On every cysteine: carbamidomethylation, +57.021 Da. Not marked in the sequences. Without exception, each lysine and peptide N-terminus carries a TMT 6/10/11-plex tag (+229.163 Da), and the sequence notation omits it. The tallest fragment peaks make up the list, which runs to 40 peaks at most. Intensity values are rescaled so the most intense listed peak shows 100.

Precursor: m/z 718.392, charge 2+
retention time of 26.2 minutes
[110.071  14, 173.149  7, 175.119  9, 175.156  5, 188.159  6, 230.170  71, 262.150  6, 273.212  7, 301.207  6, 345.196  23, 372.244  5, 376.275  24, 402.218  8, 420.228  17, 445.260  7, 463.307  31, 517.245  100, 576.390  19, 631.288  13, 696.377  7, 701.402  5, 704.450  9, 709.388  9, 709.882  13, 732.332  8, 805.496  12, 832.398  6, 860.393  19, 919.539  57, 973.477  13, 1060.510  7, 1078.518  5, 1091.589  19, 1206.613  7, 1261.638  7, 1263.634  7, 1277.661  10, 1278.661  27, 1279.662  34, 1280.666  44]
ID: DGN(+0.98)NTQLSK - very high, 99%
Mods: deamidation on N3 | Monoisotopic mass: 1434.7720 Da | Explained intensity: 66% | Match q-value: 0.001 | Protein's organism: Mus musculus | Stretches of unproven order: none
Interpreted peaks: {"intact tag": 230.170, "b1": 345.196, "y1": 376.275, "b2": 402.218, "y2": 463.307, "b3": 517.245, "y3": 576.390, "b4": 631.288, "y4": 704.450, "precursor-H2O(2+)": 709.388, "precursor-NH3(2+)": 709.882, "b5": 732.332, "y5": 805.496, "a6": 832.398, "b6": 860.393, "y6": 919.539, "b7": 973.477, "b8": 1060.510, "y8": 1091.589}

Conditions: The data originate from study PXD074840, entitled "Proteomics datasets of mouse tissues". Sample origin: Mus musculus. Sample conditions: strain: C57BL/6N; sex: male and female mixed in TMT set. Protease: trypsin. Tandem mass spectra were obtained on Orbitrap Exploris 240 by means of HCD fragmentation.